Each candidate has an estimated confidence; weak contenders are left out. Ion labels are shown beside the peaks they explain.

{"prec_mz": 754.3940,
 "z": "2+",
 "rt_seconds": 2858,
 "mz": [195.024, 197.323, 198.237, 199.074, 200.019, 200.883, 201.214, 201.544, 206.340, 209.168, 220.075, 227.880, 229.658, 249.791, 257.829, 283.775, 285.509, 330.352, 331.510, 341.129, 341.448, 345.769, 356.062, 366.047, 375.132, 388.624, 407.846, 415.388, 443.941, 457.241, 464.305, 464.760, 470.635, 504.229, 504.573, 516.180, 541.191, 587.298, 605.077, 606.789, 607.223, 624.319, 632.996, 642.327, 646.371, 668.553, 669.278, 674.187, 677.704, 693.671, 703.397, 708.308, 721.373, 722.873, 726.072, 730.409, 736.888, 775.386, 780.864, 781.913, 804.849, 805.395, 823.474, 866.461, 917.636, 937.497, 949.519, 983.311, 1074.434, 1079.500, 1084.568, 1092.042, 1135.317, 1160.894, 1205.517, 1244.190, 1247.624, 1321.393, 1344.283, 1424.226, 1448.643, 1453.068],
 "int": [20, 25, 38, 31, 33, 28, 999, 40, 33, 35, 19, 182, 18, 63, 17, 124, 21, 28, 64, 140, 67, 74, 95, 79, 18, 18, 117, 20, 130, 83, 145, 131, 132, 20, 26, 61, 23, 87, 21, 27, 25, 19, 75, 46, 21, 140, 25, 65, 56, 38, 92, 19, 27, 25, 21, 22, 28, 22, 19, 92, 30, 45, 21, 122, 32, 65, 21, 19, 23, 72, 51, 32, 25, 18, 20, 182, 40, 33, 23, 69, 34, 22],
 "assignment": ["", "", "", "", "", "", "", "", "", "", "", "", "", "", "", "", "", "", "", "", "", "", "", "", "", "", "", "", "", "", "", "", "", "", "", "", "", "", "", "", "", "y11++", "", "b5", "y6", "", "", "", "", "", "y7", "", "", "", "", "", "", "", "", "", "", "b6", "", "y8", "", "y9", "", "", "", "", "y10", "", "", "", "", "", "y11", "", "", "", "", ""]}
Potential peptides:
1. FLYFAYGSN[+0.9840]LLAK: 70%

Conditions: The sample material stems from Bombyx mori. Digest: trypsin. What were the spectra measured on? LTQ Orbitrap.